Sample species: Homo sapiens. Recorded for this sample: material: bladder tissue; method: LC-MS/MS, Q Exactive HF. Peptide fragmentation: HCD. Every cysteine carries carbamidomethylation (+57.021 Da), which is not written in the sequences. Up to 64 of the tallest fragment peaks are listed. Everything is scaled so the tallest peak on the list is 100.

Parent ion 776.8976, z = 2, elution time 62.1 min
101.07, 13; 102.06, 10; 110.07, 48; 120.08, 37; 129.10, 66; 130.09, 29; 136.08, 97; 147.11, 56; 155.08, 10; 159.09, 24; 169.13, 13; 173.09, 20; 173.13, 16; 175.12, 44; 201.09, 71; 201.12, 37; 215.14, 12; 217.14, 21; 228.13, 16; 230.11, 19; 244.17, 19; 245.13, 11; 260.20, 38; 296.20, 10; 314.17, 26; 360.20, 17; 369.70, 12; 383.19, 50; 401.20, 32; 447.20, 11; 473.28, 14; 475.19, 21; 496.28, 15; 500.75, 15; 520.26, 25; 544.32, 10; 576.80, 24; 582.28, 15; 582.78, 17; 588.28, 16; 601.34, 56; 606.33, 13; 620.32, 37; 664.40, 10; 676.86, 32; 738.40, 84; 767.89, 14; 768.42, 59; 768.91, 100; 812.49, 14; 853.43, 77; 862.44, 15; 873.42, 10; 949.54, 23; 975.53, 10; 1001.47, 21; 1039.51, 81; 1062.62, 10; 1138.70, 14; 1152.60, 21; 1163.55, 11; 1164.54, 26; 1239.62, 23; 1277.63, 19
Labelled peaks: y1 +R = 175.12 | y3 +AN = 360.20 | y4 +L = 473.28 | y5 +A = 544.32 | y6 +G = 601.34 | y7 +H = 738.40 | y7²⁺ = 369.70 | y8 +D = 853.43 | y9 +W = 1039.51 | y9²⁺ = 520.26 | y10 +L = 1152.60 | y10²⁺ = 576.80 | y11 +S = 1239.62 | y11²⁺ = 620.32 | y12²⁺ +L = 676.86 | b2 +AE = 201.09 | b3 +L = 314.17 | b4 +S = 401.20 | b4-H2O = 383.19 | b5-H2O = 496.28 | a2 = 173.09 | precursor-H2O²⁺ = 767.89 | internal LS-CO = 173.13 | internal LS = 201.12 | imm(E) = 102.06 | imm(H) = 110.07 | imm(W) = 159.09
ID: AELSLWDHGALANR (confident)
Molecular formula: C68H105N21O21
Precursor mass error: +0.8 ppm
Intensity explained: 50%
Protein's organism: Homo sapiens